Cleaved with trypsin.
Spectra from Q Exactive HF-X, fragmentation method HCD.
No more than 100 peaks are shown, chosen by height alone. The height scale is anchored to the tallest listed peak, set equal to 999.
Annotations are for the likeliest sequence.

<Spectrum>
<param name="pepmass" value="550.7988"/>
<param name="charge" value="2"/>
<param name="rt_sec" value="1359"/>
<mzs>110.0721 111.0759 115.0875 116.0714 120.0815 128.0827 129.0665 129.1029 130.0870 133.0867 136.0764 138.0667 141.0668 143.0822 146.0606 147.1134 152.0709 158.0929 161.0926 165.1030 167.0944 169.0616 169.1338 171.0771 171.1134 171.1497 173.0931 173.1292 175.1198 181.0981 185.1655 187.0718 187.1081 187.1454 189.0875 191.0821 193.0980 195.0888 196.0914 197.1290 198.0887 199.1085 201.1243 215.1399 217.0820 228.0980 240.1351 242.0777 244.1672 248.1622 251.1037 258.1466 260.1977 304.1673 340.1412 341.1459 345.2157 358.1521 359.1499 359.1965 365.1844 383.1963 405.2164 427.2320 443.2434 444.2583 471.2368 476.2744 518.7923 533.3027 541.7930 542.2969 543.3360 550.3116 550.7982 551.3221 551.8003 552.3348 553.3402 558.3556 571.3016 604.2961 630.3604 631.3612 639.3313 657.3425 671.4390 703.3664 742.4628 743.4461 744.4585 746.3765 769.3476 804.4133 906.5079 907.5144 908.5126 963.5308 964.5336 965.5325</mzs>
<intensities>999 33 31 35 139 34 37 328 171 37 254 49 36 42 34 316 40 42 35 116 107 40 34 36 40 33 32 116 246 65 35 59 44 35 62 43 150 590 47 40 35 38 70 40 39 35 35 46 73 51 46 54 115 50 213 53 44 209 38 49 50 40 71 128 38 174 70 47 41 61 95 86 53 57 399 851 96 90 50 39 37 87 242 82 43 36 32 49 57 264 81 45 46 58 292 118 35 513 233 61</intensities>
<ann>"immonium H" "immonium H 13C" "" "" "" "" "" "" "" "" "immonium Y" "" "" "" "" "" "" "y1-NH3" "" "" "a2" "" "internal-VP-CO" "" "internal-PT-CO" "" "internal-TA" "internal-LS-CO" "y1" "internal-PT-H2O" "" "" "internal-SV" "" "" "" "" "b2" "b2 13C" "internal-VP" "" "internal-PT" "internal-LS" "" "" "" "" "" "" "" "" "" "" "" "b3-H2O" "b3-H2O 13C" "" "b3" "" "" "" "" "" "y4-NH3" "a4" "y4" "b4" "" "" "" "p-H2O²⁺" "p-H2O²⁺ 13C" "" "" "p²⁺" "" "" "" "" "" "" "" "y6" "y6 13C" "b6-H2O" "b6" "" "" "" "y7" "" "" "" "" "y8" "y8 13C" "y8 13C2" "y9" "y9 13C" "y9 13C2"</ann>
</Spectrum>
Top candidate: HGYLSVPTAR
Probability correct: 0.99
Other candidates: none in contention
Formula: C49H77N15O14
Intensity explained: 56%
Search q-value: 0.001
Precursor neutral mass: 1099.583 Da
Residues the ladder does not order: S5-V6, P7-A9